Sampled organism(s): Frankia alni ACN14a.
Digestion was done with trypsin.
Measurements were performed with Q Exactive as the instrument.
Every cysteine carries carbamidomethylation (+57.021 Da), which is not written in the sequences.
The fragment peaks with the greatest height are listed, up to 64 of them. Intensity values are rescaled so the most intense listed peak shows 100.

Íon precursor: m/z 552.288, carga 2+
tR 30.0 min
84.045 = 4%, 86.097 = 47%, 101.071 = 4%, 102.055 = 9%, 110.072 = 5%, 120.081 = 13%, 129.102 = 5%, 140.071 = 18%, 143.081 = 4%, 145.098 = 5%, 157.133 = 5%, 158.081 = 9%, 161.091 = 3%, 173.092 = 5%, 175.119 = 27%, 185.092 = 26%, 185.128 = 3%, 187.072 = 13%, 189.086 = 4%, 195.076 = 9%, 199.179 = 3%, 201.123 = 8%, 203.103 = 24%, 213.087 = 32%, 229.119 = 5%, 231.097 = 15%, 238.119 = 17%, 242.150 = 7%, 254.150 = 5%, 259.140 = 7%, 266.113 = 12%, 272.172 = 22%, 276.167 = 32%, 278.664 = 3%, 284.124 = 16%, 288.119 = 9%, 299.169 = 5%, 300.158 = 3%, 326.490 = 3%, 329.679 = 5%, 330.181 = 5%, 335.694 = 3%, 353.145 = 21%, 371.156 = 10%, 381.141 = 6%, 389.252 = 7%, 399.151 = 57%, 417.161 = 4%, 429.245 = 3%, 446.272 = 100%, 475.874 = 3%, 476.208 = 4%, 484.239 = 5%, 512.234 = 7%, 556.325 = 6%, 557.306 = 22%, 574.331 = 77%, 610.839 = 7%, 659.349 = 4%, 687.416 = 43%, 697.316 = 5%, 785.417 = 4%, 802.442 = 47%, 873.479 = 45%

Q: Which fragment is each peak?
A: [(84.045, "imm(E-H2O)"), (86.097, "imm(L/I)"), (101.071, "imm(Q)"), (102.055, "a1+"), (145.098, "internal-TA-CO"), (173.092, "internal-TA"), (175.119, "y1+"), (187.072, "internal-AD"), (201.123, "internal-DL-CO"), (203.103, "a2+"), (213.087, "b2-H2O+"), (229.119, "internal-DL"), (231.097, "b2+"), (242.150, "internal-LQ"), (259.140, "y2-NH3+"), (276.167, "y2+"), (278.664, "y5-H2O++"), (284.124, "b3-H2O+"), (288.119, "internal-TAD"), (299.169, "internal-LQG"), (300.158, "internal-ADL"), (335.694, "y6-NH3++"), (389.252, "y3+"), (399.151, "b4-H2O+"), (417.161, "b4+"), (429.245, "y4-NH3+"), (446.272, "y4+"), (512.234, "b5-H2O+"), (556.325, "y5-H2O+"), (557.306, "y5-NH3+"), (574.331, "y5+"), (687.416, "y6+"), (697.316, "b7-H2O+"), (785.417, "y7-NH3+"), (802.442, "y7+"), (873.479, "y8+")]

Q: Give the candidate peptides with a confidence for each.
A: ETADLQGITR (confidence 99%)

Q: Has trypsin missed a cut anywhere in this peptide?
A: Count: 0.

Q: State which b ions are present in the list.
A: b2 and b4.

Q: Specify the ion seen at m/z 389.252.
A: Ion: y3+. m/z: 389.252. Corresponds to the last 3 residues (ITR), charge 1+.

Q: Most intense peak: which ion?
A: m/z 446.272 is assigned as y4+, that is, the last 4 residues (GITR), charge 1+.